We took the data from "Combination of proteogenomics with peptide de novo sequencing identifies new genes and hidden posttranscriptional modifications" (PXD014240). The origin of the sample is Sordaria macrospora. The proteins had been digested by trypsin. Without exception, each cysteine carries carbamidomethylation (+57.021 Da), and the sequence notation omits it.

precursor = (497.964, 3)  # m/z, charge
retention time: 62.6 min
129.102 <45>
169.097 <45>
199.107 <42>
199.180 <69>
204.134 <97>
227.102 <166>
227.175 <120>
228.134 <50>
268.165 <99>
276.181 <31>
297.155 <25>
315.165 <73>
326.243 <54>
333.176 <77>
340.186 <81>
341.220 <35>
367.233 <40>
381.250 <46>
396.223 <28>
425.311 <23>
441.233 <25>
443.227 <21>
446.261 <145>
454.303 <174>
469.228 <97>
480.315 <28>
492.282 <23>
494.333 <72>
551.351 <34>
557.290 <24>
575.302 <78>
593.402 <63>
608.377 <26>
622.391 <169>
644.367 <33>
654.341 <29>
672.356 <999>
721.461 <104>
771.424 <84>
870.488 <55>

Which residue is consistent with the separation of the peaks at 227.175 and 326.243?
The gap comes to 99.068. The residue that fits is valine (V), residue mass 99.068.

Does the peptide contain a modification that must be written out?
No.

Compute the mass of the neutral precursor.
With 1.00728 as the proton mass, (m/z − 1.00728) × 3 = 1490.870 Da.

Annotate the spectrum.
129.10 is y1-H2O | 169.10 is int PA | 199.11 is int PE-CO | 199.18 is a2 | 204.13 is y2 | 227.10 is int PE | 227.18 is b2 | 228.13 is int VQ | 268.17 is int PAV | 297.16 is int QPA | 315.17 is y3-H2O | 326.24 is b3 | 333.18 is y3 | 340.19 is int PEI | 341.22 is int LVQ | 367.23 is int PAVV | 396.22 is int VQPA | 446.26 is y4 | 454.30 is b4 | 469.23 is int PEIE | 492.28 is p-NH3 3+ | 551.35 is b5 | 557.29 is y5-H2O | 575.30 is y5 | 622.39 is b6 | 654.34 is y6-H2O | 672.36 is y6 | 721.46 is b7 | 771.42 is y7 | 870.49 is y8

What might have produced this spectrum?
ILVQPAVVPEIEGK (firm, 99%)

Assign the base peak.
The peak at m/z 672.356 comes from y6, that is, the last 6 residues (PEIEGK), charge 1+.

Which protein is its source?
RCC1-like domain-containing protein (SMACR_00722, A0A8S9A1E7), residues 534 to 547.

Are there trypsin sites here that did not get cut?
Missed sites: 0.